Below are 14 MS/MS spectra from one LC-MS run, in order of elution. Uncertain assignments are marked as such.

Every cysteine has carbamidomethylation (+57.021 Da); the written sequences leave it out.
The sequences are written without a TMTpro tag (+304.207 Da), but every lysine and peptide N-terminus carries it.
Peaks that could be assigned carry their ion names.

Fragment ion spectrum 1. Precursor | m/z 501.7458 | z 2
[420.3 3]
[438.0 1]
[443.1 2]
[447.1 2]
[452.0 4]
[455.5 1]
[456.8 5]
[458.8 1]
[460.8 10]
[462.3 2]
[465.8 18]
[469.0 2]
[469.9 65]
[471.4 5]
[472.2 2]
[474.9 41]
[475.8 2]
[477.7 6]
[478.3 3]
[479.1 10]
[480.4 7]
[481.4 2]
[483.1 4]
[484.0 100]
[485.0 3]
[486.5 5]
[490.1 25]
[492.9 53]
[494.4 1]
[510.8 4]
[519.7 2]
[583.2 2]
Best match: unassigned

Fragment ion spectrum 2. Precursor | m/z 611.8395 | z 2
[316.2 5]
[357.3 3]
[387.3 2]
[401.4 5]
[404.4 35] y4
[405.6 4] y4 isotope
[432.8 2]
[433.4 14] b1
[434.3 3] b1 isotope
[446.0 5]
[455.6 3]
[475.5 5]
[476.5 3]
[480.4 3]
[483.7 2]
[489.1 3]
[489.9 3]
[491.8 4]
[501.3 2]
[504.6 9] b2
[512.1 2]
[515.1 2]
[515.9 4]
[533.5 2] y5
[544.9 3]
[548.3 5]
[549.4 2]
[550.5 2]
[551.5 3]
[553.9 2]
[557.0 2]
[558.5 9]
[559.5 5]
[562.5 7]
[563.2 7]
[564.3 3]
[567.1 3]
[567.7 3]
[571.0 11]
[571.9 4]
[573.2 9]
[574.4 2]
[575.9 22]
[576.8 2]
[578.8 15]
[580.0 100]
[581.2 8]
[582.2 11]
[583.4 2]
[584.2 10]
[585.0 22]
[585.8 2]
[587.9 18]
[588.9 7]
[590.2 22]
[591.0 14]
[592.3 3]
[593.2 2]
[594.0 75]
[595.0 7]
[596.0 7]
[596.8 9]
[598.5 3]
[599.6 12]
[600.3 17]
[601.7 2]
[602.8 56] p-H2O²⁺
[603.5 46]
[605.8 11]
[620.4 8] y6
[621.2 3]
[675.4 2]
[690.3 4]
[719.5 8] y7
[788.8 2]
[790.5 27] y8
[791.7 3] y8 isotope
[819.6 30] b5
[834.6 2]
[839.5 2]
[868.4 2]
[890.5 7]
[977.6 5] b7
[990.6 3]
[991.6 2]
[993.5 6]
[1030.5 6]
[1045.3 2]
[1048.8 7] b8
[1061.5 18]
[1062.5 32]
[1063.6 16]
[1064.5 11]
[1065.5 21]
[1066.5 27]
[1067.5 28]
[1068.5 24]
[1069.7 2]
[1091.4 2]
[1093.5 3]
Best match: QAVSEASAR (95%)
Molecular formula: C44[13C]7H88N14[15N]2O18
Share of listed intensity explained: 21%
Backbone bonds with an ion: 7 of 8
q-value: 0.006
Organism: Homo sapiens

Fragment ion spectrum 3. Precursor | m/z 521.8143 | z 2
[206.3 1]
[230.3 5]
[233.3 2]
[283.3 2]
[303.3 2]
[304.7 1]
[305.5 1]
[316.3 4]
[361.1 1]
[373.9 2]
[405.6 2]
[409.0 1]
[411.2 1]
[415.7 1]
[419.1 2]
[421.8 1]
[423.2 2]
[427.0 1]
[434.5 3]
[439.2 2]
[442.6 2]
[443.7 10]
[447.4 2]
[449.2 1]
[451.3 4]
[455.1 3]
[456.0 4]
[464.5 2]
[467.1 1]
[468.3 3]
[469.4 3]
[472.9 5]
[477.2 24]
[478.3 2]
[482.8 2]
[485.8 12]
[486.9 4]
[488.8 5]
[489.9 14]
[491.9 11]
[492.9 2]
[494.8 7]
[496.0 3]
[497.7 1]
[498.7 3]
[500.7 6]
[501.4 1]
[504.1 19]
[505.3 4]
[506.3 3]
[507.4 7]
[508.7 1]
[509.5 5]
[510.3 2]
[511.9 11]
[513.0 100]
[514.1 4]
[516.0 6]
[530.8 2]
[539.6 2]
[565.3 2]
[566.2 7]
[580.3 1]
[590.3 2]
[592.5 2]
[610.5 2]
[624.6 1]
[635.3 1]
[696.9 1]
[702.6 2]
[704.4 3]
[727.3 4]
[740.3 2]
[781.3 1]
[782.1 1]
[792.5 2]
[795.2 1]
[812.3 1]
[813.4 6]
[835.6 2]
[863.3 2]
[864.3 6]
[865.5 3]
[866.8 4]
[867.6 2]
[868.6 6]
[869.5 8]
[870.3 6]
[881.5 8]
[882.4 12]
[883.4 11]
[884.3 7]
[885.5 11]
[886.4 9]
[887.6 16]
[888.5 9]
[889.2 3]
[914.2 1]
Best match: not identified

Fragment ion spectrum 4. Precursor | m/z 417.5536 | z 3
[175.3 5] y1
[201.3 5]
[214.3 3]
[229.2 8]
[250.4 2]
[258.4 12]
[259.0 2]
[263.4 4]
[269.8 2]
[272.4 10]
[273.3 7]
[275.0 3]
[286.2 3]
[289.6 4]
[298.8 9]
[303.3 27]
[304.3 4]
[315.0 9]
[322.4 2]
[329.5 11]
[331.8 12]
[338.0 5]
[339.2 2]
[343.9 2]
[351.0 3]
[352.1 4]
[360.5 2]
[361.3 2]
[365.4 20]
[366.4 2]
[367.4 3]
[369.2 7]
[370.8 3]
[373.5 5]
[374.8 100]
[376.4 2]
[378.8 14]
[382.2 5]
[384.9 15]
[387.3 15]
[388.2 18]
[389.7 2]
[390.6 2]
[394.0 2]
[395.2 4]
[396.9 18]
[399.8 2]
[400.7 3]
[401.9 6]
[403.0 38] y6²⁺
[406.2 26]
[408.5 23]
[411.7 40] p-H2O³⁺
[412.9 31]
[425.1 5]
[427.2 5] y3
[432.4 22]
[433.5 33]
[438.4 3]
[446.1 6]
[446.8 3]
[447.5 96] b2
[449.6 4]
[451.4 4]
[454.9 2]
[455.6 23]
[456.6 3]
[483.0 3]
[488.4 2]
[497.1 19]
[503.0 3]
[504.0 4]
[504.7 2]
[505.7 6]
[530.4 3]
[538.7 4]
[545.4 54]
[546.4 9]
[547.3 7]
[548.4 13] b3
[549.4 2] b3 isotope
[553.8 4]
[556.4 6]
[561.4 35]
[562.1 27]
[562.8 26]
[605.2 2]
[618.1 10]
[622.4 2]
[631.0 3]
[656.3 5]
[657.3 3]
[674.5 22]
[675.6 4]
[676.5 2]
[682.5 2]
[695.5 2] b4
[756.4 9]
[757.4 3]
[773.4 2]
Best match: AATFEHDR (65%)

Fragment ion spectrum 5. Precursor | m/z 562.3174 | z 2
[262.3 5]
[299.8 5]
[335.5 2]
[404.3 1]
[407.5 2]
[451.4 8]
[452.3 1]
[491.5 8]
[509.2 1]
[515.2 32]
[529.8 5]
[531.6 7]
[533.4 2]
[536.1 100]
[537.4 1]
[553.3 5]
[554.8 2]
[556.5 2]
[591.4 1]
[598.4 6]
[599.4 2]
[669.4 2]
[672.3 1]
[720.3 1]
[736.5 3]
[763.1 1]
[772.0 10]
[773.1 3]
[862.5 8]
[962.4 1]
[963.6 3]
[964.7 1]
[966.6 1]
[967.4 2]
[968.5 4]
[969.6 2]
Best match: unidentified

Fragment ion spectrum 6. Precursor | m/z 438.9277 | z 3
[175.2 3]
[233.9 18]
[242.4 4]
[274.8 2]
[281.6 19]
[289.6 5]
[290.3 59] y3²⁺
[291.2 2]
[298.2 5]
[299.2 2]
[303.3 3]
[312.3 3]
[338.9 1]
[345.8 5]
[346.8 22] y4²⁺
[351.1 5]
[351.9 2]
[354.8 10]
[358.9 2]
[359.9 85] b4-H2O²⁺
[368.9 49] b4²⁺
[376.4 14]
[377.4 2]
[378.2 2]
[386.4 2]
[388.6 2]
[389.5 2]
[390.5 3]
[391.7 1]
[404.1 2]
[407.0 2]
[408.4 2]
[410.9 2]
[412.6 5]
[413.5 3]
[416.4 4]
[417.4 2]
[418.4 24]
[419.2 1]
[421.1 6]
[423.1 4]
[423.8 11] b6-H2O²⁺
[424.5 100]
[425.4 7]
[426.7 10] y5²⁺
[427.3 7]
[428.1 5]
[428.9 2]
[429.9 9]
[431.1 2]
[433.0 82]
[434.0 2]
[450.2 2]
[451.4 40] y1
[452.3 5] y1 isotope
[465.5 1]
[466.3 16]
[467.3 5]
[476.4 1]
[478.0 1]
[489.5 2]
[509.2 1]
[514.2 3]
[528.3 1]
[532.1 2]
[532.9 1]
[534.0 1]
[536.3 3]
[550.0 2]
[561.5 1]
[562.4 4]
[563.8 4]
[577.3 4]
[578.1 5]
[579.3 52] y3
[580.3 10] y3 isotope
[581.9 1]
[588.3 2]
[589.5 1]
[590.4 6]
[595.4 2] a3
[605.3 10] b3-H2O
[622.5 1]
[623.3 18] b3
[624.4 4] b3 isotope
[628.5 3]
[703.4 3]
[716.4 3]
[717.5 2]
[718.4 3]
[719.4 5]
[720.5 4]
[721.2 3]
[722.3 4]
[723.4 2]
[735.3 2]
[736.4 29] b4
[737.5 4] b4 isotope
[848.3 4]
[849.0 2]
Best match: TGCIGAK (40%)

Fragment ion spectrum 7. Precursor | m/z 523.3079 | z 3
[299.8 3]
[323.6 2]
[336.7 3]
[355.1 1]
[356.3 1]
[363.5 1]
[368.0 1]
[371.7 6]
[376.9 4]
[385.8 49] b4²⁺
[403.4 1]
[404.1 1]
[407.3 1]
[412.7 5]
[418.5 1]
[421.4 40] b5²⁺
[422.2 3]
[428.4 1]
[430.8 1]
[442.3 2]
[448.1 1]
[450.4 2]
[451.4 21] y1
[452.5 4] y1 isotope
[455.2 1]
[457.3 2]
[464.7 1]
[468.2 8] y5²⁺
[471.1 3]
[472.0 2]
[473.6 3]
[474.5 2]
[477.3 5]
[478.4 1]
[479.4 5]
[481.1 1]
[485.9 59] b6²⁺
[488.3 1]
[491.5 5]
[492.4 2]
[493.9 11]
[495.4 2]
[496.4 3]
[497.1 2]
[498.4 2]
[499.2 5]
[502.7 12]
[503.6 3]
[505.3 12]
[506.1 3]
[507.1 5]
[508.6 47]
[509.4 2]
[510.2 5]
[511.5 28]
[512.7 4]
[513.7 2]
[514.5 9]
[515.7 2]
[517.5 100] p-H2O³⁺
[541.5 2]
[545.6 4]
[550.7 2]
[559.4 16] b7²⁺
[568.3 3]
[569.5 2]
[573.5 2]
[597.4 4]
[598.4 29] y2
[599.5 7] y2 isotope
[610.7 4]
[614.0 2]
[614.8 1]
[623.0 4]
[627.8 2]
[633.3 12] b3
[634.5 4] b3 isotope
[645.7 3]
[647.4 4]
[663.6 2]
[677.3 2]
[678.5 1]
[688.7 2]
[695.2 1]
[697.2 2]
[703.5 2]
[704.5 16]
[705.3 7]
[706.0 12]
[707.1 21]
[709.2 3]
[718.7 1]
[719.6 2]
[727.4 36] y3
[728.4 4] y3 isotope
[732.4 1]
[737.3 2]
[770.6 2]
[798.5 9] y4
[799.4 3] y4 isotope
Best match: LTNHAEFK (75%)

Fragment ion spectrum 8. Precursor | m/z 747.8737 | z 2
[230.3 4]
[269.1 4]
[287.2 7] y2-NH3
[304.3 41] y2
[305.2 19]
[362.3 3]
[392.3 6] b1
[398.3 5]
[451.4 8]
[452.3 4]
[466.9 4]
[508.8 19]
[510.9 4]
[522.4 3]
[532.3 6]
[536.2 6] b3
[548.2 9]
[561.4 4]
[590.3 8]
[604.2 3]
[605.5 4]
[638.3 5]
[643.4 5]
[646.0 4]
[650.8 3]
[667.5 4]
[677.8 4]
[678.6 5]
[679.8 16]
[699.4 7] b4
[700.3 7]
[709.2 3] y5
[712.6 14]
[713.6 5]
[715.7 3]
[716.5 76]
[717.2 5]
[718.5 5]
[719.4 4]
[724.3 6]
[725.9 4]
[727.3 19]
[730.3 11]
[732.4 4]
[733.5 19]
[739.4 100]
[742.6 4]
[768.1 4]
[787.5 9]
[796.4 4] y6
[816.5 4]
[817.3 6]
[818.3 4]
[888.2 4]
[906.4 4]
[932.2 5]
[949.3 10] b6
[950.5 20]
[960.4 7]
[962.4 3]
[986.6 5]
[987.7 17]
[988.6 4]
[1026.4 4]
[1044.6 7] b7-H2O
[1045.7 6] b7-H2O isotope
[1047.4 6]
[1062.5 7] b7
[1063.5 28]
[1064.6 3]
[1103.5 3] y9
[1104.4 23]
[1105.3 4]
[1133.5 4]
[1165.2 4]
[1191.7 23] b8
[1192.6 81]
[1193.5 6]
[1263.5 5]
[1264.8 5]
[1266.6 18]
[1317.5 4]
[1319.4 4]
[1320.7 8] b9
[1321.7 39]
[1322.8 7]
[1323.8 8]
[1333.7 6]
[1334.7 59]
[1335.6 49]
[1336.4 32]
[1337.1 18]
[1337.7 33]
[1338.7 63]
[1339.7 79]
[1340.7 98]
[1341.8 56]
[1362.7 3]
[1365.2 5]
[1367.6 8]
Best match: SGSYSYLEER (75%)

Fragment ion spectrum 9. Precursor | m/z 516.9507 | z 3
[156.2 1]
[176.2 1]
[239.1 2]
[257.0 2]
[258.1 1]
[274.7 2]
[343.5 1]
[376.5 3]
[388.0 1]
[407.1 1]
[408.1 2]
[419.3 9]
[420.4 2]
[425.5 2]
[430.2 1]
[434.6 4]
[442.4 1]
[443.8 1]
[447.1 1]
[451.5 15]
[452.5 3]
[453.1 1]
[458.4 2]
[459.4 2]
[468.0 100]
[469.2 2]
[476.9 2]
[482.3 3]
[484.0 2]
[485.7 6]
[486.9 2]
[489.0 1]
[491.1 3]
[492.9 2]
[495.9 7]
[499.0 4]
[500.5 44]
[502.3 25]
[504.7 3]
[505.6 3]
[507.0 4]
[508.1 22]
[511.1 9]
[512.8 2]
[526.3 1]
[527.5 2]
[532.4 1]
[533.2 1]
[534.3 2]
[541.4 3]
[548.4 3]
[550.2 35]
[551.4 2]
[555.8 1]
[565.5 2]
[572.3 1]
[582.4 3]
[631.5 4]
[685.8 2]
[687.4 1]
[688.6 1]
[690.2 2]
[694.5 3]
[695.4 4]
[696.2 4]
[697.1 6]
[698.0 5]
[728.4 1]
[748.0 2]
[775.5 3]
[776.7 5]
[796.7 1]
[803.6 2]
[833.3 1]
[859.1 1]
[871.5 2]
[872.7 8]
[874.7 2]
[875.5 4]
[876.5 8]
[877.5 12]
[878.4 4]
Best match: none found

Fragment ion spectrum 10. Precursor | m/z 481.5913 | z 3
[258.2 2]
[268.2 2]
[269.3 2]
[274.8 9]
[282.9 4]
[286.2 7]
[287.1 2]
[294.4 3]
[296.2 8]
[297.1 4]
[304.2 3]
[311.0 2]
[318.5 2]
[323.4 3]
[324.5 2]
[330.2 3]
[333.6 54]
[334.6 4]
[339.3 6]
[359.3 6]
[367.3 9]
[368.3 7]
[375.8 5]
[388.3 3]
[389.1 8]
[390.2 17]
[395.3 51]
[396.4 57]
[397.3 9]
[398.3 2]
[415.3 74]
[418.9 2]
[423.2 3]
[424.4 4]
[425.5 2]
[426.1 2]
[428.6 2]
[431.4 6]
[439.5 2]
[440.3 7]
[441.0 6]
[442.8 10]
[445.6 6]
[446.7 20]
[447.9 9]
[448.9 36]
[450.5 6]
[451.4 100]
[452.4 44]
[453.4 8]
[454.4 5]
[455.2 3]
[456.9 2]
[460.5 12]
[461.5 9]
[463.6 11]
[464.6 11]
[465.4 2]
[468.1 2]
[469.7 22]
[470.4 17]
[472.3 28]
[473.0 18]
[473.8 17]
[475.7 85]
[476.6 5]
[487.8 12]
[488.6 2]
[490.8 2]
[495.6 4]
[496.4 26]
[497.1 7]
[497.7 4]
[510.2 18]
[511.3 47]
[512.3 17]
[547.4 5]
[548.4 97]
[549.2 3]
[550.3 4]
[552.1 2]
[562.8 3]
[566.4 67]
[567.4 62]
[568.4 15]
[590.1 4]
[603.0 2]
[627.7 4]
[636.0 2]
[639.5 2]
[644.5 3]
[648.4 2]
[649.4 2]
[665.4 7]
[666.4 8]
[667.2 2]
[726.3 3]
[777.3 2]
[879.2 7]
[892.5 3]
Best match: not identified

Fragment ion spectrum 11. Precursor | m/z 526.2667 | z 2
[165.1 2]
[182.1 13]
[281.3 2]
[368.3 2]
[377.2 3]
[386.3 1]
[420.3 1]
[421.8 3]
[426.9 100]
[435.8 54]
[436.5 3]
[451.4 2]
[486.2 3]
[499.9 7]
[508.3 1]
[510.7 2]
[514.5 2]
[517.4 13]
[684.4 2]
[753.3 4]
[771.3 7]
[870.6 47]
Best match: unknown

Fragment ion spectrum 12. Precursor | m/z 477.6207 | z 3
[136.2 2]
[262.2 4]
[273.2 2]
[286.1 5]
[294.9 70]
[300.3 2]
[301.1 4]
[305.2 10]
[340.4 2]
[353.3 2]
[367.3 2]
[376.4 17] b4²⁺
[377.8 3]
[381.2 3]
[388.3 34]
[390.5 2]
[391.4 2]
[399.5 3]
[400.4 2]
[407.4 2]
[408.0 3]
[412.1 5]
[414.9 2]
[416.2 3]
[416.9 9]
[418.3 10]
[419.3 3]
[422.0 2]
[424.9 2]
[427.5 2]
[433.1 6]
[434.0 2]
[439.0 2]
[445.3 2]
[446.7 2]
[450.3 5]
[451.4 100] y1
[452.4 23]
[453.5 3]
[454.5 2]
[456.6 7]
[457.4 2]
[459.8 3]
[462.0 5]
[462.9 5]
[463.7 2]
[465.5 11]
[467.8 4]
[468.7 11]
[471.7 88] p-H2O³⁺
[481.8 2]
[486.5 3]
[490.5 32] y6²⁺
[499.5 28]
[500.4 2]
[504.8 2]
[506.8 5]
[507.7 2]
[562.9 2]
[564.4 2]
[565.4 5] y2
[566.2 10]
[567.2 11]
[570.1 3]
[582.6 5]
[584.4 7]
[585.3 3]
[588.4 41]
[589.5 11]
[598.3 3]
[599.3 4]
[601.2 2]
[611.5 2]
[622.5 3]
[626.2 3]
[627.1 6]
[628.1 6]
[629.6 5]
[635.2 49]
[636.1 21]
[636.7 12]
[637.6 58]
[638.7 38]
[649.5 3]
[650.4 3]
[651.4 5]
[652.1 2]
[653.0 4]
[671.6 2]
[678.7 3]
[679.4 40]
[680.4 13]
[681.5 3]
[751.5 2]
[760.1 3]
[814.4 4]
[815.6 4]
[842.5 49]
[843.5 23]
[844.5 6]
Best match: FVSIDNK (30%)

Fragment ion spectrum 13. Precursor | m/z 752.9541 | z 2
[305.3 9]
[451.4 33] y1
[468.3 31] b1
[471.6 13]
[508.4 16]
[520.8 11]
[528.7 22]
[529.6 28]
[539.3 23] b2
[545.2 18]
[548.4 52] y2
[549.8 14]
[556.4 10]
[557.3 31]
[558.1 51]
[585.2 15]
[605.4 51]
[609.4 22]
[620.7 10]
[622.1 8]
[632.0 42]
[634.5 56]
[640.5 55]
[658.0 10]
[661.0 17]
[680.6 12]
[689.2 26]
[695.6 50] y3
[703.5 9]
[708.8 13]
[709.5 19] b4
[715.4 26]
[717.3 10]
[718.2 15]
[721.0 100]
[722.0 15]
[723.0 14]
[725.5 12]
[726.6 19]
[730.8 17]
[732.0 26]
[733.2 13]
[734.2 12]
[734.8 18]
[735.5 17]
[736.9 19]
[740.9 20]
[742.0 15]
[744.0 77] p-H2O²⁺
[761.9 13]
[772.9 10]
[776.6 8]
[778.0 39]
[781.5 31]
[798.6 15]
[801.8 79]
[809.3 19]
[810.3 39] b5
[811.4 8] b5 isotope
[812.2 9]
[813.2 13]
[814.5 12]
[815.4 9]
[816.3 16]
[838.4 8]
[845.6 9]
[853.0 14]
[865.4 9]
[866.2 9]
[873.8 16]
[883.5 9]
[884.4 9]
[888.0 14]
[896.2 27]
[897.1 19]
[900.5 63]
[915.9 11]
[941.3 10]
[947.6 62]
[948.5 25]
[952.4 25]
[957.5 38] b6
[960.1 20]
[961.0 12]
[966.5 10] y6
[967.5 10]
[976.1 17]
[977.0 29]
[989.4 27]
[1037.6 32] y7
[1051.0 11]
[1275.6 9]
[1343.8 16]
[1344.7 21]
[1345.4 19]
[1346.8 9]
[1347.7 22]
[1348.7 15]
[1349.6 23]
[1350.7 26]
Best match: YAGLTFPK (60%)

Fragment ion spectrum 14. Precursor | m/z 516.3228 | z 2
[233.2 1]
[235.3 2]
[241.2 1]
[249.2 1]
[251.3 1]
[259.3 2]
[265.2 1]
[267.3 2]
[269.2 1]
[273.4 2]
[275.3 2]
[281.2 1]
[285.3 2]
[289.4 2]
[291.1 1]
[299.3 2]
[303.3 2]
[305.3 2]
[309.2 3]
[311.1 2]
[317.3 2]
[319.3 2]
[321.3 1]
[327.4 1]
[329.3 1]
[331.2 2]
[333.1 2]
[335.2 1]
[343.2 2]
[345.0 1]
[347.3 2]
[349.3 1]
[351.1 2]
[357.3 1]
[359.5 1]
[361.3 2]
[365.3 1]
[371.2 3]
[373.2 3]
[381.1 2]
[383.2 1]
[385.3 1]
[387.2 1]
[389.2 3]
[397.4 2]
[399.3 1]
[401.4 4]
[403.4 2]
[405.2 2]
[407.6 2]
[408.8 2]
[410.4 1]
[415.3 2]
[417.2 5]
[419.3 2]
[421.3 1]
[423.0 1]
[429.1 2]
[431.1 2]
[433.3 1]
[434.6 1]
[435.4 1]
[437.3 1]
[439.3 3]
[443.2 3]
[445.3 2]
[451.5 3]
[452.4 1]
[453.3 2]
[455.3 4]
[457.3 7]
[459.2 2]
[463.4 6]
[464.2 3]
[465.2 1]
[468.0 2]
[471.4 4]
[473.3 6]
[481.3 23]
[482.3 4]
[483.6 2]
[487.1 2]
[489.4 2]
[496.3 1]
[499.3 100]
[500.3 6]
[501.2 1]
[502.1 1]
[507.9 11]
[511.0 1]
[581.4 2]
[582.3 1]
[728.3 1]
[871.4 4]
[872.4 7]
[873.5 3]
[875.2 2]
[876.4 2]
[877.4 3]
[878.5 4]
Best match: unidentified

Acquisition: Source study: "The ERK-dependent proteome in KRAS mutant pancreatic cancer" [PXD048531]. Taxon: Homo sapiens. enzyme=trypsin. Mass spectrometer Orbitrap Fusion Lumos, fragmentation CID. Fragment m/z values are accurate only to about 0.5.